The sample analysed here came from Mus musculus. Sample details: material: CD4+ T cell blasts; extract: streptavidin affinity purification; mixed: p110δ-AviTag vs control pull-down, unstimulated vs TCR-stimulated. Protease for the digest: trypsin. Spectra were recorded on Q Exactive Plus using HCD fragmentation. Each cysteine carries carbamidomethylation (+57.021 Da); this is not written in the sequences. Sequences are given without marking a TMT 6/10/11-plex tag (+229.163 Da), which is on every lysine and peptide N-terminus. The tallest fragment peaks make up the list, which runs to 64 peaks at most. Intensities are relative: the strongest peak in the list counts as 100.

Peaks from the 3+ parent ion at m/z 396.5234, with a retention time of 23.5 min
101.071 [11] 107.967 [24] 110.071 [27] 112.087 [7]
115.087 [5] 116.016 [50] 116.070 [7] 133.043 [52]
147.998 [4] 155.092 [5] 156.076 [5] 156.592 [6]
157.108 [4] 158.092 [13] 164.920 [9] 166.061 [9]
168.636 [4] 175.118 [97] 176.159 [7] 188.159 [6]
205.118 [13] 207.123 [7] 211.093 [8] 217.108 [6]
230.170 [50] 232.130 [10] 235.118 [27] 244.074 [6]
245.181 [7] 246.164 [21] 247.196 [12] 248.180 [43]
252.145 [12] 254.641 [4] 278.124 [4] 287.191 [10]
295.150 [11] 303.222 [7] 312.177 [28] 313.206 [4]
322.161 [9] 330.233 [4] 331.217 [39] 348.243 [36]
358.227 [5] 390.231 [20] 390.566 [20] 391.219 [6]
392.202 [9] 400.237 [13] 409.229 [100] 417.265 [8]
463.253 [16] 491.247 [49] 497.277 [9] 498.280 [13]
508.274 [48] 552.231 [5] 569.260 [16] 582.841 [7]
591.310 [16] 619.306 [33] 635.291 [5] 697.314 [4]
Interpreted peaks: 409.229 (y3), 175.118 (y1), 133.043 (imm C(cam)), 230.170 (cleaved tag), 491.247 (b2), 331.217 (b1), 619.306 (b3), 312.177 (y2), 235.118 (internal-PH), 110.071 (imm H), 591.310 (a3), 569.260 (y4), 463.253 (a2), 158.092 (y1-NH3), 205.118 (y3++), 101.071 (imm Q), 295.150 (y2-NH3), 392.202 (y3-NH3), 303.222 (a1), 207.123 (internal-PH-CO), 112.087 (imm R-NH3), 156.592 (y2++), 391.219 (y3-H2O), 552.231 (y4-NH3), 697.314 (y5), 157.108 (y1-H2O)
Sequences that fit:
#1 TCQCPHR (confident)
Modifications: only the fixed ones
Precursor error: -4.6 ppm
Intensity explained: 58%
Bonds covered: 6 of 6
Protein match: T-cell surface glycoprotein CD4 (Cd4, P06332)
Order taken from the database: none